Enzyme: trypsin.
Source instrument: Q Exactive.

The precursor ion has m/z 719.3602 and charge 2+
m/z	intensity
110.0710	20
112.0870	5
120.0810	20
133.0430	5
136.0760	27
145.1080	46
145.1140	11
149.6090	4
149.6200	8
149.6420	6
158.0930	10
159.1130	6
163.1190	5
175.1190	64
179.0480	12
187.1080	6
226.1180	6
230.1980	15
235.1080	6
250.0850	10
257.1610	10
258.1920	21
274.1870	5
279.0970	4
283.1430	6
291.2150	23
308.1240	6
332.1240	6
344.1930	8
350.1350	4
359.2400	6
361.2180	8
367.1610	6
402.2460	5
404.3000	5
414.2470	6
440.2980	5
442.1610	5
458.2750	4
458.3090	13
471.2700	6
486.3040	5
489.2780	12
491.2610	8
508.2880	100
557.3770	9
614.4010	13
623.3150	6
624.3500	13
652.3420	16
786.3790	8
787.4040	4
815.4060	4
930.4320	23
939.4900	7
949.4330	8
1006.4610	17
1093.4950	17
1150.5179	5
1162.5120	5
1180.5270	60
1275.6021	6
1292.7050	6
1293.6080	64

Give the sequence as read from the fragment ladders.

The 2+ precursor ion, m/z 719.3602, has neutral mass 1436.706 Da.

y series | from C-terminus | start H2O + H+ (19.018):
y1 175.1190: +156.1012 = R
y2 274.1870: +99.0680 = V
y3 361.2180: +87.0310 = S
y4 508.2880: +147.0700 = F
y5 623.3150: +115.0270 = D
y6 786.3790: +163.0640 = Y
y7 949.4330: +163.0540 = Y
y8 1006.4610: +57.0280 = G
y9 1093.4950: +87.0340 = S
y10 1180.5270: +87.0320 = S
From the final y ion to the whole peptide (MH+): 257.19 = L/I with the terminal +144.10

b ladder as read from the N-terminus, with a proton (1.007) as the base:
b1 258.1920: +257.1847 = L/I with the terminal +144.10
b 489.2780: +231.0860 = perhaps A + C(+57.02) (order unknown)
b 652.3420: +163.0640 = Y
b 815.4060: +163.0640 = Y
b 930.4320: +115.0260 = D

With a calculated mass of 1436.706 Da, [iTRAQ4plex]-LSSGYYDFSVR is the matched peptide. The ladders do not distinguish L from I.

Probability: 99%
Matched peaks: 508.2880 -> y4; 175.1190 -> y1; 1180.5270 -> y10; 145.1080 -> tag ion; 136.0760 -> imm. Y; 930.4320 -> b7; 258.1920 -> b1; 120.0810 -> imm. F; 1006.4610 -> y8; 1093.4950 -> y9; 652.3420 -> b5; 230.1980 -> a1; 624.3500 -> a5; 489.2780 -> b4; 158.0930 -> y1-NH3; 257.1610 -> y2-NH3; 786.3790 -> y6; 949.4330 -> y7; 344.1930 -> y3-NH3; 491.2610 -> y4-NH3; 361.2180 -> y3; 332.1240 -> DFS-H2O internal; 414.2470 -> b3-H2O; 623.3150 -> y5; 235.1080 -> FS internal; 471.2700 -> b4-H2O; 159.1130 -> SV-CO internal; 187.1080 -> SV internal; 308.1240 -> SGY internal; 1162.5120 -> y10-H2O; 442.1610 -> YYD internal; 274.1870 -> y2; 112.0870 -> imm. R-NH3; 279.0970 -> YD internal; 350.1350 -> DFS internal; 815.4060 -> b6